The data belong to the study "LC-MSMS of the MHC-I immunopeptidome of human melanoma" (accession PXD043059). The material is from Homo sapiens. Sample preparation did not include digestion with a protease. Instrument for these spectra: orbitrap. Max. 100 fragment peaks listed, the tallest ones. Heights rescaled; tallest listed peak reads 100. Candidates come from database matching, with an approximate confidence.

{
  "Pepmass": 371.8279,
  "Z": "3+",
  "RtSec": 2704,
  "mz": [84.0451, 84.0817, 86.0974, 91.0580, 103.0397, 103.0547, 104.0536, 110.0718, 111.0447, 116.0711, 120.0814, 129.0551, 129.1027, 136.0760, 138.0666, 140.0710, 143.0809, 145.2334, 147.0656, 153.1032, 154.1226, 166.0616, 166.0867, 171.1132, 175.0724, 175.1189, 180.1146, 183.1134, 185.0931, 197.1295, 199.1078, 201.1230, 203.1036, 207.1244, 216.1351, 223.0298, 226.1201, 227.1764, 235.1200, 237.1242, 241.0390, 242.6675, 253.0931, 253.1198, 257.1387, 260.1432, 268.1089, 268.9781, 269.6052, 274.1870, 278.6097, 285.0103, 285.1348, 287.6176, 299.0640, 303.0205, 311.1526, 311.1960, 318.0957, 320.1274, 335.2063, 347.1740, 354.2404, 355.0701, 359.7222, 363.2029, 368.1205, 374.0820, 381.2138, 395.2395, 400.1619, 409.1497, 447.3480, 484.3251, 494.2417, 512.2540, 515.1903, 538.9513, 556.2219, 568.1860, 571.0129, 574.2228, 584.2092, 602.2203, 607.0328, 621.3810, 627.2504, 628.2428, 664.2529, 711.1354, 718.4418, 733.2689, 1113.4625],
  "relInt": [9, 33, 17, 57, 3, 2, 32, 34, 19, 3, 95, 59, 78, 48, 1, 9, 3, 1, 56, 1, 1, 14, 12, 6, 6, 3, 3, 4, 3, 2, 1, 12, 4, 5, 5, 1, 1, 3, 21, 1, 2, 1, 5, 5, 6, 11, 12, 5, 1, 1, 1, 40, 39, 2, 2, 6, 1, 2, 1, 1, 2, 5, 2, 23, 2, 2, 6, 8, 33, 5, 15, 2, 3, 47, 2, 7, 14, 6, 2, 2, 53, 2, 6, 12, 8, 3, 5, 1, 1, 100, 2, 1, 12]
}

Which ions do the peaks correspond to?
  84.0817 immonium K-NH3
  104.0536 immonium M
  110.0718 immonium H
  120.0814 immonium F
  166.0867 y1
  253.1198 y2
  257.1387 a2
  285.1348 b2
  318.0957 internal DDS
  347.1740 internal SMK
  363.2029 y3-H2O
  368.1205 internal HDD
  381.2138 y3
  400.1619 b3
  494.2417 y4-H2O
  512.2540 y4
  515.1903 b4
  574.2228 a5
  584.2092 b5-H2O
  602.2203 b5
  733.2689 b6
  1113.4625 p

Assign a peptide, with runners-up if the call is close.
FHDDSMKSF (99%)

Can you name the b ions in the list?
b2, b3, b4, b5 and b6.

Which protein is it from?
Chromatin assembly factor 1 subunit B (CHAF1B, Q13112), residues 228 to 236.